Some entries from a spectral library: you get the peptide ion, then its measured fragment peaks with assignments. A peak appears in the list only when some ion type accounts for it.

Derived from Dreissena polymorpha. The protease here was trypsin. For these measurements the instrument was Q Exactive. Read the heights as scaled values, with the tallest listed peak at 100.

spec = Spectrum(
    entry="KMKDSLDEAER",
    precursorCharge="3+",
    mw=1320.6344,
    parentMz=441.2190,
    mz_values=[102.055, 104.053, 112.087, 158.093, 173.129, 175.119, 201.087, 201.124, 217.081, 245.078, 260.143, 287.133, 304.162, 375.200, 401.192, 486.230, 504.240, 523.243, 531.758, 602.244, 619.268, 732.352, 819.381, 934.413],
    intensity_values=[20, 7, 4, 6, 15, 90, 6, 4, 8, 7, 5, 7, 22, 66, 6, 24, 64, 6, 7, 5, 100, 5, 15, 22],
    annotation=["imm. E", "imm. M", "imm. R-NH3", "y1-NH3", "internal SL-CO", "y1", "internal EA", "internal SL", "internal DE-CO", "internal DE", "b2", "y2-NH3", "y2", "y3", "b7-NH3²⁺", "y4-H2O", "y4", "y9-NH3²⁺", "y9²⁺", "y5-NH3", "y5", "y6", "y7", "y8"]
)
Match confidence: secure

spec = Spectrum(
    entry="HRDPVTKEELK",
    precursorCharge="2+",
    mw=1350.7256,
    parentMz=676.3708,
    mz_values=[110.072, 129.103, 147.113, 294.170, 409.194, 473.253, 603.316, 605.313, 667.859, 834.451, 1092.558],
    intensity_values=[35, 100, 23, 24, 81, 32, 88, 32, 36, 30, 26],
    annotation=["imm. H", "y1-H2O", "y1", "b2", "b3", "b8-H2O²⁺", "b10²⁺", "b5", "precursor-NH3²⁺", "b7", "b9"]
)
Match confidence: secure

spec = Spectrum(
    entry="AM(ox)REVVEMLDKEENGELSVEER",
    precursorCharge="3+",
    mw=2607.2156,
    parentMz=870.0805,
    mz_values=[304.161, 433.200, 532.273, 603.288, 619.306, 638.359, 702.359, 709.842, 715.347, 715.835, 724.349, 732.393, 767.404, 813.380, 831.413, 846.404, 848.748, 861.426, 864.400, 898.443, 900.430, 918.453, 962.443, 1011.529, 1015.476, 1032.495, 1075.516, 1076.526, 1126.550, 1144.541, 1161.537, 1190.559, 1272.587, 1273.562, 1290.579, 1418.681, 1447.681, 1533.707],
    intensity_values=[53, 18, 11, 8, 55, 21, 24, 27, 19, 8, 31, 55, 46, 31, 49, 8, 38, 37, 9, 37, 9, 100, 49, 40, 17, 84, 22, 25, 85, 21, 90, 46, 10, 10, 84, 8, 10, 8],
    annotation=["y2", "y3", "y4", "b5", "y5", "b6-CH4SO", "b6", "y12²⁺", "b12-H2O²⁺", "b12-NH3²⁺", "b12²⁺", "y6", "b7-CH4SO", "b7-H2O", "b7", "y21³⁺", "precursor-CH4SO³⁺", "y7", "precursor-NH3³⁺", "b8-CH4SO", "y8-H2O", "y8", "b8", "b9-CH4SO", "y9-NH3", "y9", "b9", "b9 isotope", "b10-CH4SO", "b20-NH3²⁺", "y10", "b10", "y11-H2O", "y11-NH3", "y11", "y12", "b12", "y13"]
)
Match confidence: secure

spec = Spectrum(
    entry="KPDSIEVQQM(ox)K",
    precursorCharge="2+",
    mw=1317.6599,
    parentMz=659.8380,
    mz_values=[101.071, 129.102, 147.112, 226.155, 294.149, 341.182, 486.268, 627.837, 670.339, 769.405, 897.461, 914.490, 1025.511, 1126.573, 1190.558],
    intensity_values=[10, 100, 13, 37, 14, 13, 11, 41, 14, 8, 12, 30, 8, 40, 12],
    annotation=["imm. Q", "y1-H2O", "y1", "b2", "y2", "b3", "y4-CH4SO", "precursor-CH4SO²⁺", "b6", "b7", "b8", "y8-CH4SO", "b9", "y10-CH4SO", "y10"]
)
Match confidence: secure

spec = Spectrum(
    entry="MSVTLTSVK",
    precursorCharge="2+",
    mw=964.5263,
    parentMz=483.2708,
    mz_values=[72.081, 74.061, 84.081, 86.097, 104.053, 129.102, 130.086, 147.113, 159.112, 169.097, 171.076, 173.128, 183.113, 187.108, 187.145, 189.087, 191.085, 197.129, 201.070, 201.123, 215.139, 219.080, 246.181, 270.145, 288.154, 300.137, 333.213, 434.263, 547.344, 648.391, 747.459, 834.493],
    intensity_values=[63, 13, 44, 100, 70, 48, 19, 38, 11, 2, 2, 13, 5, 3, 7, 2, 20, 6, 8, 9, 10, 18, 3, 6, 2, 7, 9, 16, 8, 25, 14, 19],
    annotation=["imm. V", "imm. T", "imm. K-NH3", "imm. L/I", "imm. M", "y1-H2O", "y1-NH3", "y1", "internal SV-CO", "internal SV-H2O", "internal TS-H2O", "internal VT-CO", "internal VT-H2O", "internal SV", "internal TL-CO", "internal TS", "a2", "internal TL-H2O", "b2-H2O", "internal VT", "internal TL", "b2", "y2", "internal SVT-H2O", "internal SVT", "b3-H2O", "y3", "y4", "y5", "y6", "y7", "y8"]
)
Match confidence: secure